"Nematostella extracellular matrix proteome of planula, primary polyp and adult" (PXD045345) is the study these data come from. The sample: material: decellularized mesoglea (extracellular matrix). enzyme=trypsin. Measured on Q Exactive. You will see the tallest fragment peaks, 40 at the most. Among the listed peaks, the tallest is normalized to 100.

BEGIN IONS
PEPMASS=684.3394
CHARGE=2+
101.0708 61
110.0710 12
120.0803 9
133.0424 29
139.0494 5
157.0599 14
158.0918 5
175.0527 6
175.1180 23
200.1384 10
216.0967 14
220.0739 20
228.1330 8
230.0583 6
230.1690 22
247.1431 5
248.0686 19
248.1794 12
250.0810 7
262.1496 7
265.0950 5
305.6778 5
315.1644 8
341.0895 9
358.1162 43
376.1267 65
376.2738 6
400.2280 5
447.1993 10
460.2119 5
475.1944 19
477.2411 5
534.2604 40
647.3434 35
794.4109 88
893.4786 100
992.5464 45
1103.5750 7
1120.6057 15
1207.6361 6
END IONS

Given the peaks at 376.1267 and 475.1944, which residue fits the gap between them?
With a residue mass of 99.0684, valine (V) matches the gap of 99.0677.

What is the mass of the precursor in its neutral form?
It comes to 1366.664 Da, via (m/z − 1.00728) × 2.

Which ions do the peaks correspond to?
m/z 175.1180: y1
m/z 262.1496: y2
m/z 477.2411: y4
m/z 534.2604: y5
m/z 647.3434: y6
m/z 794.4109: y7
m/z 893.4786: y8
m/z 992.5464: y9
m/z 1120.6057: y10
m/z 1207.6361: y11
m/z 248.0686: b2
m/z 376.1267: b3
m/z 475.1944: b4
m/z 158.0918: y1-NH3
m/z 460.2119: y4-NH3
m/z 1103.5750: y10-NH3
m/z 230.0583: b2-H2O
m/z 358.1162: b3-H2O
m/z 133.0424: a1
m/z 220.0739: a2
m/z 447.1993: a4
m/z 200.1384: int QV-CO
m/z 216.0967: int SQ
m/z 228.1330: int QV
m/z 247.1431: int VF
m/z 315.1644: int SQV
m/z 101.0708: Imm-Q
m/z 120.0803: Imm-F

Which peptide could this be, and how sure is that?
C[Carbamidomethyl]SQVVFLGNTSR
How sure: 0.99

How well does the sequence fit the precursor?
m/z (calc) = 684.3404; error = -1.5 ppm.

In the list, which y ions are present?
y1, y2, y4, y5, y6, y7, y8, y9, y10 and y11.

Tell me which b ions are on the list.
b2, b3 and b4.